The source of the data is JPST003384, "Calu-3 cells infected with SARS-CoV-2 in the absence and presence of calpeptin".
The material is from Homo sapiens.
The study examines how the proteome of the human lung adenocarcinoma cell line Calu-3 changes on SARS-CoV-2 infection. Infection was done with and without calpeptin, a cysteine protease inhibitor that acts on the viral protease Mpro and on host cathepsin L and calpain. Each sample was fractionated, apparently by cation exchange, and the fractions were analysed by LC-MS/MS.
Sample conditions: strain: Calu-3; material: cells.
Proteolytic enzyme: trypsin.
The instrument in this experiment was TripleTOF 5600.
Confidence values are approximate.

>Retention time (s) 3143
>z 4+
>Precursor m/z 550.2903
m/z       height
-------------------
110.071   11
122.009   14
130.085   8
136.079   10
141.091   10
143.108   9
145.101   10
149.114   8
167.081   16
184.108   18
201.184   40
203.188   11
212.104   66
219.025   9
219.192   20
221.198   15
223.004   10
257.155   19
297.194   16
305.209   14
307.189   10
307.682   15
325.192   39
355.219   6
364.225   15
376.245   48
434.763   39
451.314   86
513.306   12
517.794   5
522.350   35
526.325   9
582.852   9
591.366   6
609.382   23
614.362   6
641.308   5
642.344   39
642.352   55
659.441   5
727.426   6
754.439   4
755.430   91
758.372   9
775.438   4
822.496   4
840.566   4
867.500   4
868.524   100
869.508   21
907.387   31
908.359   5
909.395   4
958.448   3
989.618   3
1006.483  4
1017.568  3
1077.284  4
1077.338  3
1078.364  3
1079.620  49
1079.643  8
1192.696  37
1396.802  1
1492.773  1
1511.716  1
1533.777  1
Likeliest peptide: (+304.21)-AHEILPNLVC(+45.99)C(+45.99)SAK(+304.21) (very high, 99%)
Error: -0.9 ppm; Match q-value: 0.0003; From protein: T-complex protein 1 subunit theta (CCT8, P50990); Species: Homo sapiens; Precursor neutral mass: 2197.132 Da; Order not fixed by the main ion series: P6-N7
Marked peaks: 110.071: immonium H, 184.108: internal-PN-CO, 212.104: internal-PN, 257.155: b2++, 305.209: whole tag, 376.245: b1, 434.763: b5++, 451.314: y1, 513.306: b2, 522.350: y2, 591.366: y3-H2O, 609.382: y3, 614.362: a3, 642.352: b3, 755.430: b4, 758.372: y4, 868.524: b5, 907.387: y5, 1079.620: b7, 1192.696: b8